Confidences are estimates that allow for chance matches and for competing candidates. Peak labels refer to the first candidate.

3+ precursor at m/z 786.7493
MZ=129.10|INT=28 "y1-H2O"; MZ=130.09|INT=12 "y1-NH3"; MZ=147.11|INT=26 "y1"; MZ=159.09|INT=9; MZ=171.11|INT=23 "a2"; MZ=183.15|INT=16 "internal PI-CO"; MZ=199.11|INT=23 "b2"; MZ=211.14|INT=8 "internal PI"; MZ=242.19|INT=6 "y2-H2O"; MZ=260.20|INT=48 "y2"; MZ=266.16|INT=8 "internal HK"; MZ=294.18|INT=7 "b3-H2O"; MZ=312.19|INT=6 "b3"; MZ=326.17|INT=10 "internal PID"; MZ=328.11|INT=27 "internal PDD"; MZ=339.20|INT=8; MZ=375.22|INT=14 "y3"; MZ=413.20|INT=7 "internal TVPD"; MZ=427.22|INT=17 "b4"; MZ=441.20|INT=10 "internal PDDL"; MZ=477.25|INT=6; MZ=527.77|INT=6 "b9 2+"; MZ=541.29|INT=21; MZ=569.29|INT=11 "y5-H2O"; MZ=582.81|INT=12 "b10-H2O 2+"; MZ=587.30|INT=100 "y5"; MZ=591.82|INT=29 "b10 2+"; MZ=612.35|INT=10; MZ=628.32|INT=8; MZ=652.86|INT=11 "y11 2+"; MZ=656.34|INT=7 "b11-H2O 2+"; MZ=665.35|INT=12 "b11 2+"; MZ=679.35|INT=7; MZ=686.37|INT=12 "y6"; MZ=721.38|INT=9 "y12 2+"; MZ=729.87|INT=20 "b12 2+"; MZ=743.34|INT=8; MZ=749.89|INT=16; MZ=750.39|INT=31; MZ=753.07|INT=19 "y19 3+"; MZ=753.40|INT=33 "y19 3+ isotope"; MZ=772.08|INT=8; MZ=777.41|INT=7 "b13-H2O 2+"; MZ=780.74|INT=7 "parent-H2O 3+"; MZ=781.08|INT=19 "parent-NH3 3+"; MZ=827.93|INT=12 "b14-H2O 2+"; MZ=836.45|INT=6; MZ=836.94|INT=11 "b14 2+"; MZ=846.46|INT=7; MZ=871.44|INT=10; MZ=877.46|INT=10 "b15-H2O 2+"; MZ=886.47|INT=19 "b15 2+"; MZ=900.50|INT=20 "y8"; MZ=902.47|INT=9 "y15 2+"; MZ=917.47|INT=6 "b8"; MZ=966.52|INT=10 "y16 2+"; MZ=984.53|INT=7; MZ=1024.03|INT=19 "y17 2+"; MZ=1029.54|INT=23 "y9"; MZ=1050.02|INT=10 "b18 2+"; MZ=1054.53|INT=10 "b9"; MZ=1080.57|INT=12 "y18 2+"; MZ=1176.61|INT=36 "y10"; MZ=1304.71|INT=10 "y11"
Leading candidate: TPIDKNTFHKFEITVPDDLK (high, 98%)
PTMs: none
Chemical formula: C108H168N26O33
Calculated mass: 2357.2267 Da
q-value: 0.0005
Order not shown by the fragments: N6-F8, I13-T14, P16-D17

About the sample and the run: Proteins were digested with trypsin. MS/MS acquired on Orbitrap Fusion.